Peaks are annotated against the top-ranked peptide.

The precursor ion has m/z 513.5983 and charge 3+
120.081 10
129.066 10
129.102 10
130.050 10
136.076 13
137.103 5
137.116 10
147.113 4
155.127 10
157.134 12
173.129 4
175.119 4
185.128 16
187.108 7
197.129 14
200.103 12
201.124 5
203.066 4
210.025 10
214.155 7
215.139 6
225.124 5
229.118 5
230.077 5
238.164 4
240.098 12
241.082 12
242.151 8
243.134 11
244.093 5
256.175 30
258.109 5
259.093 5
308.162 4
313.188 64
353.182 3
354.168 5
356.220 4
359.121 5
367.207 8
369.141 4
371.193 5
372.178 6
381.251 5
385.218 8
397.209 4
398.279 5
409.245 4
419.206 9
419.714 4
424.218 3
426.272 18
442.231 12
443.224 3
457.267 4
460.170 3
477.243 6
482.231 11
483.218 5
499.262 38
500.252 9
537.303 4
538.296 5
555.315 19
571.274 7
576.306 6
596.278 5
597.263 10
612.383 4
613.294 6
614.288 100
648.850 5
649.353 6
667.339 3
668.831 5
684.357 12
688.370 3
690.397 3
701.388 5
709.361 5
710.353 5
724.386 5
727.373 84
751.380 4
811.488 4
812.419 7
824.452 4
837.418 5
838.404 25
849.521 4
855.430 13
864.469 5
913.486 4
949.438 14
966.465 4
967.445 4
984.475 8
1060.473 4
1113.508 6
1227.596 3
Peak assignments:
| m/z | ion |
|---|---|
| 155.127 | y1 |
| 256.175 | y2 |
| 385.218 | y3 |
| 499.262 | y4 |
| 614.288 | y5 |
| 727.373 | y6 |
| 855.430 | y7 |
| 984.475 | y8 |
| 1113.508 | y9 |
| 185.128 | b2 |
| 313.188 | b3 |
| 426.272 | b4 |
| 555.315 | b5 |
| 684.357 | b6 |
| 812.419 | b7 |
| 137.116 | y1-H2O |
| 238.164 | y2-H2O |
| 367.207 | y3-H2O |
| 482.231 | y4-NH3 |
| 596.278 | y5-H2O |
| 597.263 | y5-NH3 |
| 709.361 | y6-H2O |
| 837.418 | y7-H2O |
| 838.404 | y7-NH3 |
| 966.465 | y8-H2O |
| 967.445 | y8-NH3 |
| 668.831 | y11-H2O^2 |
| 409.245 | b4-NH3 |
| 537.303 | b5-H2O |
| 157.134 | a2 |
| 398.279 | a4 |
| 200.103 | int. AQ |
| 201.124 | int. LD-CO |
| 214.155 | int. QL-CO |
| 215.139 | int. LE-CO |
| 225.124 | int. LE-H2O |
| 229.118 | int. LD |
| 230.077 | int. DN |
| 240.098 | int. EQ-H2O |
| 241.082 | int. EE-H2O |
| 242.151 | int. QL |
| 243.134 | int. LE |
| 244.093 | int. NE |
| 258.109 | int. EQ |
| 259.093 | int. EE |
| 353.182 | int. QLE-H2O |
| 354.168 | int. LEE-H2O |
| 359.121 | int. DNE |
| 371.193 | int. QLE |
| 372.178 | int. LEE |
| 442.231 | int. AQLE |
| 460.170 | int. DNET |
Candidate: IAQLEEQLDNETK[Label:13C(6)15N(2)]
P(correct): 99%
Modified residues: a heavy SILAC label on K13 | Formula: C58[13C]6H107N15[15N]2O26 | Calculated monoisotopic mass: 1537.7715 Da | Precursor mass error: +1.0 ppm | Explained intensity: 71% | Bonds covered: 11 of 12 | Neutral mass: 1537.773 Da | Order not fixed by the main ion series: I1-A2

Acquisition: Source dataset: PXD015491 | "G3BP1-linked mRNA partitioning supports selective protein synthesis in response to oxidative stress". Taxonomy: Homo sapiens. Sample details: strain: PC-3; material: cells; extract: streptavidin pull-down of APEX-biotinylated proteins; silac mix: light empty-vector APEX control and heavy APEX-G3BP1. The protein sample was treated with trypsin for digestion. Fragment spectra were generated by HCD and measured on Orbitrap Fusion Lumos.